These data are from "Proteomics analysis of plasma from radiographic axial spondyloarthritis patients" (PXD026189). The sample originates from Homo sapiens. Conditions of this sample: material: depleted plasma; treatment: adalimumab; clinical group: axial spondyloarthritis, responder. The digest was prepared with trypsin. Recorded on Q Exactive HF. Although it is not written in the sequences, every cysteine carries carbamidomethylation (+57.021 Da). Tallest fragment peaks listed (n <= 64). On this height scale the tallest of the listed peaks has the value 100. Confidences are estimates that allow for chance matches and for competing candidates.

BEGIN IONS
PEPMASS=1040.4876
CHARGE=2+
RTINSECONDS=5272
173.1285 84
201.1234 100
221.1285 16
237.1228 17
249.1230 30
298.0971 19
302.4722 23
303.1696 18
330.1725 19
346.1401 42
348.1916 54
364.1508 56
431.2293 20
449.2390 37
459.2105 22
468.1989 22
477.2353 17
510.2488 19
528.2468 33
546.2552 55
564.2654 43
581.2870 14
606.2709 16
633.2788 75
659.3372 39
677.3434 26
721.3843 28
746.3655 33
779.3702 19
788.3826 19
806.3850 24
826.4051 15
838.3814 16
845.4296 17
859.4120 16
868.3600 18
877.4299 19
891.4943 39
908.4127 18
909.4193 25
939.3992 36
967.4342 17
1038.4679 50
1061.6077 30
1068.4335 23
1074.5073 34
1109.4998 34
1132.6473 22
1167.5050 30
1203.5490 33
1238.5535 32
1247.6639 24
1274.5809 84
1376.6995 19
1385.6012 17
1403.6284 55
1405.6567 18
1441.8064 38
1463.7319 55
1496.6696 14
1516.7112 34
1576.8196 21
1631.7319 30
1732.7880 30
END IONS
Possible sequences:
- SLFTDLEAENDVLHCVAF	0.99
Chemical formula: C92H138N22O31S
Calculated monoisotopic mass: 2078.9619 Da
Intensity explained: 62%
Protein match: Alpha-2-macroglobulin (A2M, P01023)
Residues: 72-89
Assignments: 173.13 a2, 201.12 b2, 221.13 internal-FT-CO, 237.12 y2, 249.12 internal-FT, 298.10 internal-HC, 346.14 internal-FTD-H2O, 348.19 b3, 364.15 internal-FTD, 431.23 b4-H2O, 449.24 b4, 459.21 internal-TDLE, 468.20 internal-HCVA, 477.24 internal-LFTD, 510.25 internal-VLHC, 546.26 b5-H2O, 564.27 b5, 633.28 y5, 659.34 b6-H2O, 677.34 b6, 746.37 y6, 788.38 b7-H2O, 806.39 b7, 845.43 y7, 859.41 b8-H2O, 877.43 b8, 1074.51 y9, 1203.55 y10, 1274.58 y11, 1385.60 y12-H2O, 1403.63 y12, 1516.71 y13, 1631.73 y14, 1732.79 y15